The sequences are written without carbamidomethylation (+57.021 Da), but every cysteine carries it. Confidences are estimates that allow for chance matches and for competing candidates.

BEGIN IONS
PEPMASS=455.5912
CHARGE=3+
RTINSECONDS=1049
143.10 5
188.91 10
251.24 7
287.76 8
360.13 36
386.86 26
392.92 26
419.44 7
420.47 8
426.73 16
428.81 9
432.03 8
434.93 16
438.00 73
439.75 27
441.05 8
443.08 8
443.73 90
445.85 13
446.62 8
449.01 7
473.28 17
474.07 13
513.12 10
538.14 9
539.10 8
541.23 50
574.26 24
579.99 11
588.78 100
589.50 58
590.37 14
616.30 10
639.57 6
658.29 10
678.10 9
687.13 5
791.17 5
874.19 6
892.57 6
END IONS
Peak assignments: 360.13 is y3 +GKR, 473.28 is y4 +L, 574.26 is y5 +T, 287.76 is y5++, 538.14 is y9++, 588.78 is y10++ +T, 392.92 is y10+++, 639.57 is y11++ +T, 426.73 is y11+++, 188.91 is b2 +ST, 678.10 is b6, 791.17 is b7 +I, 892.57 is b8 +T, 579.99 is y10-H2O++, 438.00 is b8-H2O++ or b8-NH3++
Sequence: STTEKMITLGKR (confidence 0.99)
Modifications: none
Theoretical neutral mass: 1363.7493 Da
Precursor mass error: +1.8 ppm
Cleavages seen: 7 of 11
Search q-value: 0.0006
Protein: Large ribosomal subunit protein bL17 (rplQ, A0A2T5IP66)
Location: 42-53
Protein's organism: Trichococcus patagoniensis
Measured neutral mass: 1363.752 Da

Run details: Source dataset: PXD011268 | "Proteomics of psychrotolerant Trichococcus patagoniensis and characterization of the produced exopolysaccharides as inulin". This sample is of Trichococcus patagoniensis origin. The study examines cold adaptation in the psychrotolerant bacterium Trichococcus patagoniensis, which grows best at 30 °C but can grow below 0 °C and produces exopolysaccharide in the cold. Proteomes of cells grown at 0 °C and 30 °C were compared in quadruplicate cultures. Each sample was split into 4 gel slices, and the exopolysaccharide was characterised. Sample conditions: strain: DSM 18806T; material: cells; treatment: growth at 30 °C; extract: French press lysate, in-gel tryptic digest; fraction: gel slice d. The protein sample was treated with trypsin for digestion. MS instrument: LTQ Orbitrap | fragmentation: CID. MS2 resolution: low (0.5 m/z tolerance).